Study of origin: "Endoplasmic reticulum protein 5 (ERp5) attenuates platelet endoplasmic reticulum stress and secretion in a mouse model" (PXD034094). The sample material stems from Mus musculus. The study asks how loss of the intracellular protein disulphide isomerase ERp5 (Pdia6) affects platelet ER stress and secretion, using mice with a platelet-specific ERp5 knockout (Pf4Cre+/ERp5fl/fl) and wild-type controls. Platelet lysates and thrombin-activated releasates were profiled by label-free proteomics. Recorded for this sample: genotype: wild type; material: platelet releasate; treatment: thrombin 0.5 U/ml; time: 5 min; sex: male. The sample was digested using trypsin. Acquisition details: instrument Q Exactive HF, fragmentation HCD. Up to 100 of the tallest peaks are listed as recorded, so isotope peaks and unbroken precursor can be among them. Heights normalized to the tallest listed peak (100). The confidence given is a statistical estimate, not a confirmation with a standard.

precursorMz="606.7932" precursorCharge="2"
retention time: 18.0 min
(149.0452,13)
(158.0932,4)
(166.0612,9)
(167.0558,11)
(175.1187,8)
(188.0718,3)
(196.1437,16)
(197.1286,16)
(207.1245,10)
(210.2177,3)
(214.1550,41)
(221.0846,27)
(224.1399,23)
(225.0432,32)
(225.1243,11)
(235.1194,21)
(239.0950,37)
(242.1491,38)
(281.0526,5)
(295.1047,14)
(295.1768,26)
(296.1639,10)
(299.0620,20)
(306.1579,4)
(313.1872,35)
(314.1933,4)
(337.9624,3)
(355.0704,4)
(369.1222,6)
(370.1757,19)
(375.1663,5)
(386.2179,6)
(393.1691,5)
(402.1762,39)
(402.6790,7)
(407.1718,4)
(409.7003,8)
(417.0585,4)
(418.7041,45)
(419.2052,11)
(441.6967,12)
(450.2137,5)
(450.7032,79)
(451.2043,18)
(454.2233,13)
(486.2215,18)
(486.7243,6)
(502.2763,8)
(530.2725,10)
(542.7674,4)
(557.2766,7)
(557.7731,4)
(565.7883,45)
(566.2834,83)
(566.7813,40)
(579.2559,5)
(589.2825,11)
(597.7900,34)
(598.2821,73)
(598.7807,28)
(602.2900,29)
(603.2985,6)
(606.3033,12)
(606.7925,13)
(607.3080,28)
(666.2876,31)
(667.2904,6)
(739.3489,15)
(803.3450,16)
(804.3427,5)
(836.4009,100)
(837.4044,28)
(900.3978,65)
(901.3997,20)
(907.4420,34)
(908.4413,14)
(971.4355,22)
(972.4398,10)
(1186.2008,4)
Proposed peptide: QLAPHSEQM[Oxidation]R (very high)
PTMs: oxidation on M9; Calculated mass: 1211.5717 Da; Error: +0.1 ppm; Source protein: Apolipoprotein A-I (Apoa1, Q00623); Location: 185-194; Taxon: Mus musculus; Neutral mass: 1211.572 Da; Specificity: one end was not made by the enzyme
Matched peaks:
158.0932 y1-NH3
175.1187 y1
207.1245 internal PH-CO
214.1550 a2
224.1399 b2-H2O
225.1243 b2-NH3
235.1194 internal PH
242.1491 b2
295.1768 b3-H2O
296.1639 b3-NH3
306.1579 internal APH
313.1872 b3
314.1933 b3 isotope
370.1757 y6-CH4SO++
393.1691 y6-H2O++
402.1762 y6++
402.6790 y6++ isotope
418.7041 y7-CH4SO++
419.2052 y7-CH4SO++ isotope
441.6967 y7-H2O++
450.2137 y3
450.7032 y7++
451.2043 y7++ isotope
454.2233 y8-CH4SO++
486.2215 y8++
486.7243 y8++ isotope
530.2725 b5-NH3
542.7674 y9++
579.2559 y4
597.7900 prec-H2O++
598.2821 prec-NH3++
598.7807 prec-NH3++ isotope
602.2900 y5-CH4SO
603.2985 y5-CH4SO isotope
606.7925 prec++
666.2876 y5
667.2904 y5 isotope
739.3489 y6-CH4SO
803.3450 y6
804.3427 y6 isotope
836.4009 y7-CH4SO
837.4044 y7-CH4SO isotope
900.3978 y7
901.3997 y7 isotope
907.4420 y8-CH4SO
908.4413 y8-CH4SO isotope
971.4355 y8
972.4398 y8 isotope